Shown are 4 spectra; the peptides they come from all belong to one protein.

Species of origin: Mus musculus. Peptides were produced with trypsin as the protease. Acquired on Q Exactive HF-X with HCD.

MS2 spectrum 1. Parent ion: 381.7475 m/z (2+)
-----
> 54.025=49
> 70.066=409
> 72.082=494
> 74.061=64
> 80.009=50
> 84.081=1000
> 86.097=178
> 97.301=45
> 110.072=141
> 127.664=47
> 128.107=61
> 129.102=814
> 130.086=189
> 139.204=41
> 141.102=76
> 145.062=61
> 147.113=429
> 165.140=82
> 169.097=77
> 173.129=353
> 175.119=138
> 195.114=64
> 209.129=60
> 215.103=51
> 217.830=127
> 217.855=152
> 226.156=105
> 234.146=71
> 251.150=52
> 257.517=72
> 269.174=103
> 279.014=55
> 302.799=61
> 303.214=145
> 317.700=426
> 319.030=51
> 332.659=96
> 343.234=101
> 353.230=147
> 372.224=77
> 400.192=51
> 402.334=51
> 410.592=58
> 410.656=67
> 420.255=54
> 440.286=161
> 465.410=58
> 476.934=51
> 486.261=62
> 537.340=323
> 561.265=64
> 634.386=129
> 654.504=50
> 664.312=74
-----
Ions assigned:
147.113: y1 +K
343.234: y3 +PV
440.286: y4 +P
537.340: y5 +P
269.174: y5^2+
634.386: y6 +P
317.700: y6^2+
226.156: b2 +KP
129.102: y1-H2O
130.086: y1-NH3
209.129: b2-NH3
70.066: imm. P
72.082: imm. V
84.081: imm. K-NH3
Match: KPPPPVK [99%]

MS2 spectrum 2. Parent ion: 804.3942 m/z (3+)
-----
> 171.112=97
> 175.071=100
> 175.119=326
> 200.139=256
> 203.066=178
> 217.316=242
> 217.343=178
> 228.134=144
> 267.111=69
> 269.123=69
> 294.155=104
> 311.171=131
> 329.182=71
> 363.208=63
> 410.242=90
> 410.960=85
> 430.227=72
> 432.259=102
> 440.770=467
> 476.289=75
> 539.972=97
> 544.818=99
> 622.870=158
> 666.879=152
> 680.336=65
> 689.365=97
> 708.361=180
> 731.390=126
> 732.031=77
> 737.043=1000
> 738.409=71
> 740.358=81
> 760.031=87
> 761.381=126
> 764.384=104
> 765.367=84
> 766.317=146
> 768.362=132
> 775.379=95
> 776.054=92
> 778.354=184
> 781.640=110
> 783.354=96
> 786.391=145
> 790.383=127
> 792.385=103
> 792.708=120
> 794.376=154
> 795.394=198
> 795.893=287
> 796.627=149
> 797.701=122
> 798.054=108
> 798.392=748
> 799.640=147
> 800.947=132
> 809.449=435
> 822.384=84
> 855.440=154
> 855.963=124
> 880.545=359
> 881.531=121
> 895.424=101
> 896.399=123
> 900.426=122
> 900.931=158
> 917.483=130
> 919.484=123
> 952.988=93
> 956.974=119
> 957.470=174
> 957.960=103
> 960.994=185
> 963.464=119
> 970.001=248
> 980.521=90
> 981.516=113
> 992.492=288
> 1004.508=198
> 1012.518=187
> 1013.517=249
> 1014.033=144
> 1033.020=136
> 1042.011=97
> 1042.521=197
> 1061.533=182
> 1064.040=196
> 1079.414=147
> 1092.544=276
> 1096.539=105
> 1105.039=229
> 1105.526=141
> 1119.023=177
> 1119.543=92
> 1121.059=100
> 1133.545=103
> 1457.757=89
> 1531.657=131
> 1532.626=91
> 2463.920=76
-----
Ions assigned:
175.119: y1 +R
880.545: y7
440.770: y7^2+
476.289: y8^2+ +A
544.818: y9^2+ +H
622.870: y10^2+ +R
809.449: y13^2+ +PFE
917.483: y15^2+ +SE
960.994: y16^2+ +S
1004.508: y17^2+ +S
1033.020: y18^2+ +G
1061.533: y19^2+ +G
1105.039: y20^2+ +S
737.043: y20^3+
775.379: y21^3+ +D
203.066: b2 +SD
1531.657: b15
766.317: b15^2+
1119.023: b21^2+
432.259: y7-NH3^2+
800.947: y13-NH3^2+
1096.539: y20-NH3^2+
175.071: a2
798.392: p-H2O^3+
Match: SDSGGSSSEPFERHAPPLLRER [99%]

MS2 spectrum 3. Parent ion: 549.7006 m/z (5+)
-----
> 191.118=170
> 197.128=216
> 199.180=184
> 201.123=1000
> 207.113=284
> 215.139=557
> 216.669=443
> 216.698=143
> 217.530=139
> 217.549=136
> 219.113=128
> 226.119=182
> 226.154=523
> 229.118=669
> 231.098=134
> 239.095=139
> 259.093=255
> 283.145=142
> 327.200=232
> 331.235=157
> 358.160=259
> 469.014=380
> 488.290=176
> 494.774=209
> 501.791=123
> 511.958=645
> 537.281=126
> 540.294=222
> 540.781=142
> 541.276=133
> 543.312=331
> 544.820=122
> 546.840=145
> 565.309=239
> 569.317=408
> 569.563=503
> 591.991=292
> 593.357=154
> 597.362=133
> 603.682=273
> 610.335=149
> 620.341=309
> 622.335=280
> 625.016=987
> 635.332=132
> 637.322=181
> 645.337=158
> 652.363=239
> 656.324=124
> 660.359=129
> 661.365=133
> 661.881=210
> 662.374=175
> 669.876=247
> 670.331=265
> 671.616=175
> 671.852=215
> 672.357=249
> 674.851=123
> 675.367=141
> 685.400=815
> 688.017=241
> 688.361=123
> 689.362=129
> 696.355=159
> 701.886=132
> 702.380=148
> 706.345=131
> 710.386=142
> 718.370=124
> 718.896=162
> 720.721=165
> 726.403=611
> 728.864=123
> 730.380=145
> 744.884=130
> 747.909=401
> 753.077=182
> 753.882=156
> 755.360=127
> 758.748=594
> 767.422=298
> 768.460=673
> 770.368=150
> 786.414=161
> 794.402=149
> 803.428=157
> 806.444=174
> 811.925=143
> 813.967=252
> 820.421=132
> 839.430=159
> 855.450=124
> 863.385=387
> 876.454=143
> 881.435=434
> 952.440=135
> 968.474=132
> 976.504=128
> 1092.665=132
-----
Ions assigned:
331.235: y3 +ALK
543.312: y5 +PD
768.460: y7 +PK
1092.665: y10 +PKV
546.840: y10^2+
597.362: y11^2+ +T
661.881: y12^2+ +E
747.909: y14^2+ +GD
876.454: y16^2+ +EQ
622.335: y17^3+ +L
976.504: y18^2+ +S
726.403: y20^3+ +PK
758.748: y21^3+ +P
229.118: b2 +VE
358.160: b3 +E
327.200: y6-H2O^2+
710.386: y13-H2O^2+
803.428: y15-NH3^2+
645.337: b12-H2O^2+
201.123: a2
652.363: PPKSLE internal
Match: VEELPPKSLEQGDETPKVPKPDALK [99%]

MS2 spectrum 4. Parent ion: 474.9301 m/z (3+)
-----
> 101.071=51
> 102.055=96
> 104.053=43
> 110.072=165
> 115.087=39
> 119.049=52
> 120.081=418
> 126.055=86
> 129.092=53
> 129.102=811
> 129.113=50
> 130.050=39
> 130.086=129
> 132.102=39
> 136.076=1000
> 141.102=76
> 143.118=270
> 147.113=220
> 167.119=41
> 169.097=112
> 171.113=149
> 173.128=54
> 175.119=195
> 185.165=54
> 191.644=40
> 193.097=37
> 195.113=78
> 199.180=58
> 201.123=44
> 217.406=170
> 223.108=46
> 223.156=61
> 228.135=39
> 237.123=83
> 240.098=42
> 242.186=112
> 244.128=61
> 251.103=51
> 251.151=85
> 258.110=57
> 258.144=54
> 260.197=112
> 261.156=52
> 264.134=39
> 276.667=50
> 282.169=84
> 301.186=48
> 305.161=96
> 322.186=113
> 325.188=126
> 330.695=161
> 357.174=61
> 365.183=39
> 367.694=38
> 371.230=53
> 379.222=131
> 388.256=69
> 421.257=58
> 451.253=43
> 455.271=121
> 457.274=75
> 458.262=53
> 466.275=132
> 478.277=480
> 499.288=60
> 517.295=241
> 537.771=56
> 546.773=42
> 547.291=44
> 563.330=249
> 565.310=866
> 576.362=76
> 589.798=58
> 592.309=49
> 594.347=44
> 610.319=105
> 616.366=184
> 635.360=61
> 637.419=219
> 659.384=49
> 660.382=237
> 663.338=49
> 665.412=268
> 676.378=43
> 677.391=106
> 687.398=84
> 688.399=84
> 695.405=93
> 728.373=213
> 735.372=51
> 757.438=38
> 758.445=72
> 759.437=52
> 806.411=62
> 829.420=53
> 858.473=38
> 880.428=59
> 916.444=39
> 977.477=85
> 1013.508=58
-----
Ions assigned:
175.119: y1 +R
322.186: y2 +F
421.257: y3 +V
478.277: y4 +G
565.310: y5 +S
728.373: y6 +Y
829.420: y7 +T
916.444: y8 +S
1013.508: y9 +P
242.186: b2 +LK
695.405: b7
858.473: b8 +Y
305.161: y2-NH3
546.773: y10-H2O^2+
244.128: SGV internal
120.081: imm. F
129.113: imm. R
136.076: imm. Y
Match: LKAPPSTYSGVFR [99%]

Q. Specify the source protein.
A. Protein PRRC2A (Prrc2a, Q7TSC1).